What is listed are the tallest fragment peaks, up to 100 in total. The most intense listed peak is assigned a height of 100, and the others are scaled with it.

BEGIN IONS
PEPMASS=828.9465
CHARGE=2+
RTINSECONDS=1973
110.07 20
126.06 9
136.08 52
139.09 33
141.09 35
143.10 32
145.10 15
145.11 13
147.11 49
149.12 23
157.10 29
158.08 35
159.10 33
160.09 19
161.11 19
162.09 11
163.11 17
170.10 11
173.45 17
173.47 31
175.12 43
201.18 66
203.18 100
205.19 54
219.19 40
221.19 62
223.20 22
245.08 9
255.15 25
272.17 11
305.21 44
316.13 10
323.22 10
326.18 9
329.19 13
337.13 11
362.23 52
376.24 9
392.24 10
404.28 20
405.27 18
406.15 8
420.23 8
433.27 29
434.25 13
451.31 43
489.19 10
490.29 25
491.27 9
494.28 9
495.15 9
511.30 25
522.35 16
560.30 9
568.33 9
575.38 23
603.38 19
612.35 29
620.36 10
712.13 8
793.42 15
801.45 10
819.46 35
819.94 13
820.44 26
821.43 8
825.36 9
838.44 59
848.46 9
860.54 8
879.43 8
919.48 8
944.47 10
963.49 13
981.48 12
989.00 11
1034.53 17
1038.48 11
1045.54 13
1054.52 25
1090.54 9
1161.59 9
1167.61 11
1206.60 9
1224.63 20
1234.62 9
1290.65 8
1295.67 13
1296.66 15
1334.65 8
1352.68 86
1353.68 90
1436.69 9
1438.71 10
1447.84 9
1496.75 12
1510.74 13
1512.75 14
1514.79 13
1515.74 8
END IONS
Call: [iTRAQ8plex]-GAGLSEPETPAAPR
Assignment confidence: very strong, 99%
Other possibilities: none found
Mods: an iTRAQ 8-plex tag on the N-terminus
Chemical formula: C64[13C]7H117N20[15N]O24
Precursor error: -0.1 ppm
Share of listed intensity explained: 27%
Bonds covered: 9 of 13
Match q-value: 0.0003
Neutral mass: 1655.878 Da
Stretches of unproven order: S5-E6, P7-E8, P10-A12
Ions assigned:
175.12  y1
255.15  y2-NH3
272.17  y2
326.18  y3-NH3
362.23  b1
405.27  a2
433.27  b2
490.29  b3
494.28  y5-NH3
511.30  y5
575.38  a4
603.38  b4
612.35  y6
801.45  b6-H2O
819.46  b6
819.94  precursor-H2O++
820.44  precursor-NH3++
821.43  y8-NH3
838.44  y8
1045.54  b8
1054.52  y10
1167.61  y11
1206.60  y12-H2O
1224.63  y12
1295.67  y13
1296.66  b11-H2O

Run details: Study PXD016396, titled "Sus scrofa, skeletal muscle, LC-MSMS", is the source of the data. Species of origin: Sus scrofa domesticus. Conditions of this sample: run type: fraction series; strain: Duroc x Landrace x Large White crossbred; material: longissimus dorsi skeletal muscle; multiplexed diets: control (1.31% lysine), lysine deficiency (0.83% lysine), lysine rescue, pooled reference; fraction: 8. Enzyme used for proteolysis: trypsin. For these measurements the instrument was Orbitrap Fusion and fragmentation was done by HCD.